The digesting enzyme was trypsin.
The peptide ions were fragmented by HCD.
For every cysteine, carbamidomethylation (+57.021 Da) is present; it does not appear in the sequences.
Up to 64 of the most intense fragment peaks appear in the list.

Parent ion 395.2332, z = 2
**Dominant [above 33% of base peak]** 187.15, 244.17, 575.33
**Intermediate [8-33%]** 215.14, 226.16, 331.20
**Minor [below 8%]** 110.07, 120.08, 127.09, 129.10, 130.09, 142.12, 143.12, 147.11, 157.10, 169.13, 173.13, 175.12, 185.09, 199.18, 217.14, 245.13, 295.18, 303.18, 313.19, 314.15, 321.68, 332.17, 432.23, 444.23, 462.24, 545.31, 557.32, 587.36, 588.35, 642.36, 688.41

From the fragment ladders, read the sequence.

The neutral mass is 788.452 Da for the 2+ precursor at m/z 395.2332.

y series, read from the C-terminus, starting from water plus a proton (19.018):
y1 147.11: +128.09 = K
y2 244.17: +97.06 = P
y3 331.20: +87.03 = S
y4 462.24: +131.04 = M
y5 575.33: +113.09 = L/I
y6 688.41: +113.08 = L/I
Between the last y ion and the whole peptide (MH+): 101.05 = T

Match: TILMSPK, calculated mass 788.447 Da. The steps do not tell L from I, so the letters chosen there are not shown by the ladders.

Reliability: 99%
Peak assignments: 129.10 (y1-H2O+); 130.09 (y1-NH3+); 147.11 (y1+); 157.10 (int(SP-CO)); 185.09 (int(SP)); 187.15 (a2+); 215.14 (b2+); 217.14 (int(LM-CO)); 226.16 (y2-H2O+); 244.17 (y2+); 245.13 (int(LM)); 313.19 (y3-H2O+); 314.15 (int(LMS-H2O)); 331.20 (y3+); 332.17 (int(LMS)); 444.23 (y4-H2O+); 462.24 (y4+); 557.32 (y5-H2O+); 575.33 (y5+); 688.41 (y6+)